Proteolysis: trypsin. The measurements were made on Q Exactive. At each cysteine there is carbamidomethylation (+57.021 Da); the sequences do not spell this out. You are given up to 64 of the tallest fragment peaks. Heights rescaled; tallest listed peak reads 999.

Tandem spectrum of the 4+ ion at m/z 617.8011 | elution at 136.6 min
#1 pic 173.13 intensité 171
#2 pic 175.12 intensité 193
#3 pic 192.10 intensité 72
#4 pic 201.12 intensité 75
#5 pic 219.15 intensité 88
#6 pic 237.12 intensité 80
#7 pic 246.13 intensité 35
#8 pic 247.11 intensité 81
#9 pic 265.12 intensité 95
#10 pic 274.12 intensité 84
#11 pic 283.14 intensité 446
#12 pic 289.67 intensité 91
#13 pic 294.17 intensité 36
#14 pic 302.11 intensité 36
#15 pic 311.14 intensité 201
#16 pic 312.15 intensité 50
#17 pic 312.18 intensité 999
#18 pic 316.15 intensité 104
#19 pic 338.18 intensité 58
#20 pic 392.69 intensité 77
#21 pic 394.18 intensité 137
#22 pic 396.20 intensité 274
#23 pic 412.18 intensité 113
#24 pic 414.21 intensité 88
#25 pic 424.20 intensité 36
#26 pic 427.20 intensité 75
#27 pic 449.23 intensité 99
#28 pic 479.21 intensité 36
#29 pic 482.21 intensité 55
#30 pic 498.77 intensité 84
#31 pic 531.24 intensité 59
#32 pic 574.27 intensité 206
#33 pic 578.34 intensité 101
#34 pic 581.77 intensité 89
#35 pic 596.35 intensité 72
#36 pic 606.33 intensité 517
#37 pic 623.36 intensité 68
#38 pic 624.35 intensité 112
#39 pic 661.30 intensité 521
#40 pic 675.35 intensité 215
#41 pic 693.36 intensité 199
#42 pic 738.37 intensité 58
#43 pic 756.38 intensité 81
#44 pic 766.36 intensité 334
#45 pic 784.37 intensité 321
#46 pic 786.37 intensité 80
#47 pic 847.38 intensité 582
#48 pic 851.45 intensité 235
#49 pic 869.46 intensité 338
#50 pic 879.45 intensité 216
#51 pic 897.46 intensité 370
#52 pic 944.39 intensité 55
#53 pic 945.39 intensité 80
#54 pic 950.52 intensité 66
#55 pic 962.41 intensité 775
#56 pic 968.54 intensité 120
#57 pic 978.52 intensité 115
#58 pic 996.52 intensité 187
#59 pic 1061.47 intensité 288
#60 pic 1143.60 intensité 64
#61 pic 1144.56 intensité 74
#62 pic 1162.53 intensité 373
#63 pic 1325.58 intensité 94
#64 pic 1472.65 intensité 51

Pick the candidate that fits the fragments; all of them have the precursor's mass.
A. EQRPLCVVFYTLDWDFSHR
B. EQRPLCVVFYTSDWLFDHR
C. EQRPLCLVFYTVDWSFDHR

C

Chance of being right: 0.99
What each peak is:
173.13 int. TV-CO
175.12 y1
201.12 int. TV
237.12 int. YT-CO
247.11 int. YT-H2O
265.12 int. YT
274.12 int. WS
283.14 int. FY-CO
294.17 y2-H2O
302.11 int. DW
311.14 int. FY
312.18 y2
316.15 int. TVD
392.69 b6++
394.18 int. FYT-H2O
396.20 b3-H2O
412.18 int. FYT
414.21 b3
424.20 y6++
427.20 y3
449.23 b7++
479.21 int. YTVD
498.77 b8++
531.24 y8++
574.27 y4
581.77 y9++
596.35 a5
606.33 b5-H2O
624.35 b5
661.30 y5
756.38 a6
766.36 b6-H2O
784.37 b6
786.37 y12++
847.38 y6
869.46 a7
879.45 b7-H2O
897.46 b7
944.39 y7-H2O
945.39 y7-NH3
962.41 y7
968.54 a8
978.52 b8-H2O
996.52 b8
1061.47 y8
1143.60 b9
1162.53 y9
1325.58 y10
1472.65 y11